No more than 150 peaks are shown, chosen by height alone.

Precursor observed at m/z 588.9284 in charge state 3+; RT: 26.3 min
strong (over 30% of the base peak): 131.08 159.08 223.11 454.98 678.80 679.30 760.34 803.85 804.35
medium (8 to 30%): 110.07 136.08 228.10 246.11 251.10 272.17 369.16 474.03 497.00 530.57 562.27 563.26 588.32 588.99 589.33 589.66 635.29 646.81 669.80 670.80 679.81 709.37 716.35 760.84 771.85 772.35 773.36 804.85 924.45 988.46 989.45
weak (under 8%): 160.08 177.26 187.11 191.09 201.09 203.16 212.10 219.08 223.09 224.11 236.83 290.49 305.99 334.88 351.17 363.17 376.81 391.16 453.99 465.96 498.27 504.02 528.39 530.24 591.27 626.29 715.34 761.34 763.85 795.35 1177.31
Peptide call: SASYSSGHSQGPGPNM[Oxidation]GK
Match confidence: very high, 99%
Monoisotopic mass: 1763.7533 Da; Error: +5.7 ppm; Matched intensity: 72%; Backbone bonds with an ion: 9 of 17; Protein: Apelin receptor (APLNR, P35414); Position in protein: 343-360; Species: Homo sapiens; Observed mass: 1763.763 Da; Order not shown by the fragments: S1-A2, S6-G7, S9-G11, P12-G13, P14-N15, M16-K18
Explained peaks: 351.17 -> y3 | 562.27 -> y5 | 716.35 -> y7 | 988.46 -> y10 | 563.26 -> y11 2+ | 635.29 -> y13 2+ | 678.80 -> y14 2+ | 760.34 -> y15 2+ | 803.85 -> y16 2+ | 159.08 -> b2 | 246.11 -> b3 | 187.11 -> y2-NH3 | 498.27 -> y5-CH4SO | 709.37 -> y8-CH4SO | 626.29 -> y13-H2O 2+ | 646.81 -> y14-CH4SO 2+ | 669.80 -> y14-H2O 2+ | 771.85 -> y16-CH4SO 2+ | 228.10 -> b3-H2O | 391.16 -> b4-H2O | 131.08 -> a2 | 212.10 -> int. PN | 223.11 -> int. SY-CO | 251.10 -> int. SY | 369.16 -> int. SSGH | 110.07 -> immonium H | 136.08 -> immonium Y | 160.08 -> b2 isotope | 224.11 -> int. SY-CO isotope | 679.30 -> y14 2+ isotope | 760.84 -> y15 2+ isotope | 761.34 -> y15 2+ 2nd isotope | 772.35 -> y16-CH4SO 2+ isotope | 804.35 -> y16 2+ isotope | 804.85 -> y16 2+ 2nd isotope

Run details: Biological source: Homo sapiens. Cleavage enzyme: trypsin. Fragmentation | HCD.